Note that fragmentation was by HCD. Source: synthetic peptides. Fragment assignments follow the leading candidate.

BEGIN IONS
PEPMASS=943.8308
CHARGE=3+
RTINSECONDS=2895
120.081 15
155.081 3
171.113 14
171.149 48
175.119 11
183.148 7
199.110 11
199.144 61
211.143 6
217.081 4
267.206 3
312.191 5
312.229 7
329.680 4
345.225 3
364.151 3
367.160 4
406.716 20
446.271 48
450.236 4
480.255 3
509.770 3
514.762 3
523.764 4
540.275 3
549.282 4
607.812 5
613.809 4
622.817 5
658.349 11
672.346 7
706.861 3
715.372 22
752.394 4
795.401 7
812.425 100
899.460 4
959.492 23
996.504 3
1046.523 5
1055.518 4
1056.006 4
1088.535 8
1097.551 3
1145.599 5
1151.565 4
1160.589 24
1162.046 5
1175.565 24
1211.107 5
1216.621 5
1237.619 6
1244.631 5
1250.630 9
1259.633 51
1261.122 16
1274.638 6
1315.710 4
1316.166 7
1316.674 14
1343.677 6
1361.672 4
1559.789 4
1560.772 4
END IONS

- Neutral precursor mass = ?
  A neutral mass of 2828.471 Da follows from (m/z − 1.00728) × 3.

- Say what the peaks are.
  120.081 F immonium; 155.081 int(PG); 171.113 int(LG); 171.149 a2; 175.119 y1; 183.148 int(LP-CO); 199.144 b2; 211.143 int(LP); 217.081 int(SE); 312.191 int(LPT); 312.229 b3; 329.680 y6++; 345.225 y3; 364.151 int(SEF); 367.160 int(PGPD); 406.716 y8++; 446.271 y4; 480.255 y9++; 658.349 y6; 715.372 y7; 795.401 y8-NH3; 812.425 y8; 959.492 y9; 1055.518 y20++; 1088.535 y10; 1151.565 y22-H2O++; 1160.589 y22++; 1175.565 y11; 1211.107 y23++; 1250.630 y24-H2O++; 1259.633 y24++; 1274.638 y12; 1316.166 y25++; 1316.674 y25++ isotope

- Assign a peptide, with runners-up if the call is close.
  VVLPTPLGGRSTETFVSEFPGPDTGIR [secure, 99%]

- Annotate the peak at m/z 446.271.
  The peak at m/z 446.271 comes from y4, that is, the last 4 residues (TGIR), charge 1+.